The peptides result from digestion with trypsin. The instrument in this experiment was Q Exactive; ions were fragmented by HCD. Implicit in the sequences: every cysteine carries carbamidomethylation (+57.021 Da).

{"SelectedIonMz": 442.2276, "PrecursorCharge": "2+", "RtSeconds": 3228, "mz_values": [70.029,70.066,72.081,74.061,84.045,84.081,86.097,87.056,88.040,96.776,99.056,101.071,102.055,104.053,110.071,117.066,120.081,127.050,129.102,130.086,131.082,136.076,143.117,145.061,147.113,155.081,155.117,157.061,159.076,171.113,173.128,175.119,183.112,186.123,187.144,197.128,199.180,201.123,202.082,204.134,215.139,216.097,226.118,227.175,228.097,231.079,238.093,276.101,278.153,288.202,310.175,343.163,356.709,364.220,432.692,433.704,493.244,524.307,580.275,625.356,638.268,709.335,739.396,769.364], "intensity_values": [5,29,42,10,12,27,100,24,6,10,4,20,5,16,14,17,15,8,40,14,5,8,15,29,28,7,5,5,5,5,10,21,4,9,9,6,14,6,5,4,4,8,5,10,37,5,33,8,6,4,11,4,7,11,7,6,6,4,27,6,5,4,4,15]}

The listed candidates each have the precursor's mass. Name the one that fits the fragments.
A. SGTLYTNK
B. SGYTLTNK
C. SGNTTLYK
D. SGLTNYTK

SGNTTLYK, labeled C.

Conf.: high, 99%
What each peak is: imm T at 74.061 | imm K-NH3 at 84.081 | imm L/I at 86.097 | imm N at 87.056 | a2+ at 117.066 | b2-H2O+ at 127.050 | y1-H2O+ at 129.102 | y1-NH3+ at 130.086 | imm Y at 136.076 | b2+ at 145.061 | y1+ at 147.113 | y2+ at 310.175 | y4+ at 524.307 | y5+ at 625.356 | y6+ at 739.396